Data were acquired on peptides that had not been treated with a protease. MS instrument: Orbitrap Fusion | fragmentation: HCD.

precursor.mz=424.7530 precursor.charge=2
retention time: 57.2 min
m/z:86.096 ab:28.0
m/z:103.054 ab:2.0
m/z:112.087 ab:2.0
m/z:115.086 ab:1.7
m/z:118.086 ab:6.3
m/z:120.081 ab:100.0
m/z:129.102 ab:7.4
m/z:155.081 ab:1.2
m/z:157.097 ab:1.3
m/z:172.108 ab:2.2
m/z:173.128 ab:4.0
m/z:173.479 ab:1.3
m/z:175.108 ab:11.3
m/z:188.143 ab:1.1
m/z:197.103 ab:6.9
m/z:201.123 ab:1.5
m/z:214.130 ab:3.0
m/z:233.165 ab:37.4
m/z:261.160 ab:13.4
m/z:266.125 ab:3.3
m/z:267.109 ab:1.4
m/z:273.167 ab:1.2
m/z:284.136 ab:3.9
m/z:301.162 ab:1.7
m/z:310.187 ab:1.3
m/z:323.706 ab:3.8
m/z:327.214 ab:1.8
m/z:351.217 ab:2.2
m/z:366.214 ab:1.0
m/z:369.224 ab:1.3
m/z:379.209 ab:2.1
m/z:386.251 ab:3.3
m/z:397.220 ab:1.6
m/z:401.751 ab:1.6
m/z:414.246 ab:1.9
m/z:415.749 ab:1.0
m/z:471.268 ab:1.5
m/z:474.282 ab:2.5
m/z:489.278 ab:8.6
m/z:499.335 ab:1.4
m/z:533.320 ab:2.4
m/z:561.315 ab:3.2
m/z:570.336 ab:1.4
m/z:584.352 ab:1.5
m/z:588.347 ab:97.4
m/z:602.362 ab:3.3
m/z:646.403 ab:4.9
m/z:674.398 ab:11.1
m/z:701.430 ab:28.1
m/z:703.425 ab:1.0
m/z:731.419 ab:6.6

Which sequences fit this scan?
FLGRSIGV
Estimated confidence: 0.99

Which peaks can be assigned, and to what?
120.081  F immonium
588.347  y6
233.165  a2
701.430  y7
86.096  L/I immonium
261.160  b2
175.108  y2
674.398  b6
731.419  b7
118.086  y1
646.403  a6
173.128  int. SI-CO
561.315  b5
214.130  int. GR
474.282  b4
533.320  a5
351.217  y7++
112.087  R-NH3 immonium
414.246  int. LGRS
327.214  int. LGR
301.162  int. GRS
201.123  int. SI
570.336  y6-H2O
157.097  y2-H2O
415.749  p-H2O++
366.214  b7++
703.425  a7